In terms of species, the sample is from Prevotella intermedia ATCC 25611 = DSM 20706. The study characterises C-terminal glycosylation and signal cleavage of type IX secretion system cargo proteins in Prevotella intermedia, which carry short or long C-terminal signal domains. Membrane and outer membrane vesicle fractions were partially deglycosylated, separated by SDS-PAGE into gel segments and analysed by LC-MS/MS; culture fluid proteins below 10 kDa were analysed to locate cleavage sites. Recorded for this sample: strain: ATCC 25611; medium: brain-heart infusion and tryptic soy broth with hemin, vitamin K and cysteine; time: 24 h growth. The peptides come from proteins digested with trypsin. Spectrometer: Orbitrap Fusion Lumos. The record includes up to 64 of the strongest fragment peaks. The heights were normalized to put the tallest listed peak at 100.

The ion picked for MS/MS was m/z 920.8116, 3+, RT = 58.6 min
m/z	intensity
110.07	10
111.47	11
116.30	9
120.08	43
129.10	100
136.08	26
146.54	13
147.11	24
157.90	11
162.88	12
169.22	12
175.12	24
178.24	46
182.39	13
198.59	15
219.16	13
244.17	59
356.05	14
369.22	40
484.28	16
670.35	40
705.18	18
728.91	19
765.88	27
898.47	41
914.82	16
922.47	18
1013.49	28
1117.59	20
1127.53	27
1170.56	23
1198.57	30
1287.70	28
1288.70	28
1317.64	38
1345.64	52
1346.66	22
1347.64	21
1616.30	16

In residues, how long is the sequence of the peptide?
25 residues in total.

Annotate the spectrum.
147.11 (y1) | 244.17 (y2) | 1117.59 (y10) | 1287.70 (y12) | 670.35 (b6) | 898.47 (b8) | 1013.49 (b9) | 1127.53 (b10) | 1198.57 (b11) | 1345.64 (b12) | 765.88 (b14 2+) | 922.47 (b17 2+) | 129.10 (y1-H2O) | 1317.64 (a12) | 914.82 (p-H2O 3+) | 120.08 (imm(F)) | 1288.70 (y12 isotope)

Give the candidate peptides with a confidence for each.
AIRDVDIDDNAFKGIEAIIQSMTPK 0.99

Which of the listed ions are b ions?
b6, b8, b9, b10, b11, b12, b14 and b17.

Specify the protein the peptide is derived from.
Signal recognition particle protein (ffh, A0A2M8TPJ8), residues 358 to 382.

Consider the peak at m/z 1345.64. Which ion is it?
The ion b12 accounts for m/z 1345.64: the first 12 residues (AIRDVDIDDNAF), charge 1+.